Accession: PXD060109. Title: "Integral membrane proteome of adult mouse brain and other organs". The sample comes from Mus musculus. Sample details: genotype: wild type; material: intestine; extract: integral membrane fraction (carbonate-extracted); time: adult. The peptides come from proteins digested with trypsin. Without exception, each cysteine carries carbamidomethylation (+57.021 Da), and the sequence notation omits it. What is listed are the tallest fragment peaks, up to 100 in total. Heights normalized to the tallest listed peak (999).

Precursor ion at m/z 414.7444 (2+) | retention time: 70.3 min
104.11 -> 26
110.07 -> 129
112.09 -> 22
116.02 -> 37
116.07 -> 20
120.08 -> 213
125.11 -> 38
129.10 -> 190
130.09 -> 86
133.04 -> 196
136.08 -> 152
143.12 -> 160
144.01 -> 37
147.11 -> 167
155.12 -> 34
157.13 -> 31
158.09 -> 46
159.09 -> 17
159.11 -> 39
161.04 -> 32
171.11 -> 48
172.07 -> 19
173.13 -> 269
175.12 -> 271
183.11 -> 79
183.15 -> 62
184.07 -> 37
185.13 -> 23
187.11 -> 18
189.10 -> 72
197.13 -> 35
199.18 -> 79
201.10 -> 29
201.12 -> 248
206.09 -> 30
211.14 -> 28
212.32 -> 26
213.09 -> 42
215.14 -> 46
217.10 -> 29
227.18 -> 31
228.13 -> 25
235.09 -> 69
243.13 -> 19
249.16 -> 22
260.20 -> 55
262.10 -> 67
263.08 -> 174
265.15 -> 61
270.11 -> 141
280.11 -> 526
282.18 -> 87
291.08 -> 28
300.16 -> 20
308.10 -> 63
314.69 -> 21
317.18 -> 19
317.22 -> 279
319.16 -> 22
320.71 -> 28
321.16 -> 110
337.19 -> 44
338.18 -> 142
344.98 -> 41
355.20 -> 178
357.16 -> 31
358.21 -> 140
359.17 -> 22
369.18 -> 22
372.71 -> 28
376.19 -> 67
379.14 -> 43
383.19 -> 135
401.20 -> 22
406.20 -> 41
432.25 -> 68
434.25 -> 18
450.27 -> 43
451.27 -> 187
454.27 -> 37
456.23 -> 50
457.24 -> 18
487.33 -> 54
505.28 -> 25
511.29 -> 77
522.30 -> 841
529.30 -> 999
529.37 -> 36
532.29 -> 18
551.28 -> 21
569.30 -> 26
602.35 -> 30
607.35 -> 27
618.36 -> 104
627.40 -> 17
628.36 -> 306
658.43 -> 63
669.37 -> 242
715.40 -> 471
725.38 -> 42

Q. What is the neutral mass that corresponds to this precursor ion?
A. In daltons, 827.474, from (m/z − 1.00728) × 2.

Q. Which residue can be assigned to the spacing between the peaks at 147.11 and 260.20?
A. The separation is 113.09, consistent with leucine or isoleucine (L/I) at residue mass 113.08.

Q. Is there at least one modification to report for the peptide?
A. No, none.

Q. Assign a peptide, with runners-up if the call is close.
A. LSVPDGLK
Confidence: high

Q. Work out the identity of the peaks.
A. y1-H2O (129.10); y1-NH3 (130.09); y1 (147.11); a2 (173.13); b2-H2O (183.11); b2 (201.12); y2 (260.20); y5++ (265.15); internal PDG (270.11); b3-H2O (282.18); y6++ (314.69); y3 (317.22); internal VPDG (369.18); internal PDGL (383.19); y4 (432.25); y5-H2O (511.29); y5 (529.30); b6-H2O (551.28); y6 (628.36); y7 (715.40)

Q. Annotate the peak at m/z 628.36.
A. Ion y6 is the peak at m/z 628.36: the last 6 residues (VPDGLK), charge 1+.

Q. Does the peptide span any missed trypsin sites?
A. The peptide contains none.